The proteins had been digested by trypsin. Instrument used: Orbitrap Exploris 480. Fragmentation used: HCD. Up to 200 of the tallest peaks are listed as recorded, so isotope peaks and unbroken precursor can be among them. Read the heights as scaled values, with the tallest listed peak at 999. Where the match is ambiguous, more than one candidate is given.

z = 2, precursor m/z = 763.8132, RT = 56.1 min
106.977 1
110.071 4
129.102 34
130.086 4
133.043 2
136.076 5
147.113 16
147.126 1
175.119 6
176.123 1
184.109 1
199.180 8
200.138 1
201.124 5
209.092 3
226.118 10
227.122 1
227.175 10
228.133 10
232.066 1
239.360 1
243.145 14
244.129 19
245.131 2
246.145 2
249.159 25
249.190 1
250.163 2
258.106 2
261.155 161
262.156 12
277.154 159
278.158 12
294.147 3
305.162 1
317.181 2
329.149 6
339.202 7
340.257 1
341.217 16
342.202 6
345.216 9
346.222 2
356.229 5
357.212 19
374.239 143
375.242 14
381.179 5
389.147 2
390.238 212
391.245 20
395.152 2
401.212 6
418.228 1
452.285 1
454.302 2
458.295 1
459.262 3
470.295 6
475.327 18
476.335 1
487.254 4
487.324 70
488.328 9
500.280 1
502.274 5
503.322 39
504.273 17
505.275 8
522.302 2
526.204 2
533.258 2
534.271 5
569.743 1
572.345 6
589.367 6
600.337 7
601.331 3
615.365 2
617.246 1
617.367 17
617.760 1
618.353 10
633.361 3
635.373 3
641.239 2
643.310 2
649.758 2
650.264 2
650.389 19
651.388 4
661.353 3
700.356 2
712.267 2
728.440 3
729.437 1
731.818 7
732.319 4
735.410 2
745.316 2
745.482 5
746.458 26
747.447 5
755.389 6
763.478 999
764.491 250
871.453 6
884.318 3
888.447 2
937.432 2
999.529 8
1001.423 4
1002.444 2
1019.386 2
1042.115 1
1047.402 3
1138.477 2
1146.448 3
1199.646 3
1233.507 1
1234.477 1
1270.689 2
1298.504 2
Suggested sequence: DIC[Carbamidomethyl]HDAGDYVSM[Oxidation]K (0.90)
PTMs: carbamidomethylation on C3 and oxidation on M12; Formula: C62H95N17O24S2; Calculated monoisotopic mass: 1525.6177 Da; Error: -3.9 ppm; Matched intensity: 5%; Backbone bonds with an ion: 9 of 12; Order taken from the database: D1-I2, G7-D8, Y9-V10
Ion assignments: 147.113 = y1 | 294.147 = y2 | 381.179 = y3 | 643.310 = y5 | 1001.423 = y9 | 1138.477 = y10 | 569.743 = y10^2+ | 1298.504 = y11 | 649.758 = y11^2+ | 389.147 = b3 | 526.204 = b4 | 641.239 = b5 | 712.267 = b6 | 884.318 = b8 | 1146.448 = b10 | 617.246 = b11^2+ | 129.102 = y1-H2O | 130.086 = y1-NH3 | 317.181 = y3-CH4SO | 617.760 = y11-CH4SO^2+ | 201.124 = a2 | 731.818 = parent-CH4SO^2+ | 110.071 = immonium H | 133.043 = immonium C(cam) | 136.076 = immonium Y | 650.264 = y11^2+ M+1 | 732.319 = parent-CH4SO^2+ M+1